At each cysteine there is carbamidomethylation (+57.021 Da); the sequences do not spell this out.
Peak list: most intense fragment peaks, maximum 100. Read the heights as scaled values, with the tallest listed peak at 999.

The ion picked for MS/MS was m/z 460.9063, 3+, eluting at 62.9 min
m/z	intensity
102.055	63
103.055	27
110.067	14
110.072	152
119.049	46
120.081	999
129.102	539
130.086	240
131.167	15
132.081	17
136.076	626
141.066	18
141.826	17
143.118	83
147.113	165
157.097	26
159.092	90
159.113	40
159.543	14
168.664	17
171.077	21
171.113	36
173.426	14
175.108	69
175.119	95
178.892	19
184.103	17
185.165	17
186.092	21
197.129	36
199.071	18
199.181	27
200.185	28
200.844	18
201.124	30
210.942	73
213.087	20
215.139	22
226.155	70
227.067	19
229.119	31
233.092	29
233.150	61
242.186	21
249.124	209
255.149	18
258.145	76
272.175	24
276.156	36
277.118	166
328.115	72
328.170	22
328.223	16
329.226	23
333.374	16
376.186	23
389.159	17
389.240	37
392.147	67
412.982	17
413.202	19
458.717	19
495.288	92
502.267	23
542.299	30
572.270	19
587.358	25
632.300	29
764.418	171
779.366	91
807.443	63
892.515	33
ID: FEDPKFEVIEK (confidence 99%)
Chemical formula: C65H97N13O20 | Protein match: ATP synthase peripheral stalk subunit F6, mitochondrial (ATP5PF, P18859) | Neutral mass: 1379.697 Da | Residues whose order the peaks leave open: F1-E2, F6-V8
Fragment matches: imm F (120.08); y1-H2O (129.10); y1-NH3 (130.09); a2 (249.12); y6 (764.42); b2 (277.12); y1 (147.11); y8^2 (495.29); y2-H2O (258.15); int. PK (226.16); b3 (392.15); imm E (102.06); y3 (389.24); y2 (276.16); y7 (892.52); int. EV (229.12); int. EV-CO (201.12); int. PKFE (502.27); int. FEV (376.19); int. DP (213.09)

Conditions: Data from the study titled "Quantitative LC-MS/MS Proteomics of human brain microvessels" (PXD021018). Species sampled: Homo sapiens. The sample: material: brain microvessels; extract: tryptic peptides (FASP). For digestion, trypsin was used. Instrument = Q Exactive HF; fragmentation = HCD.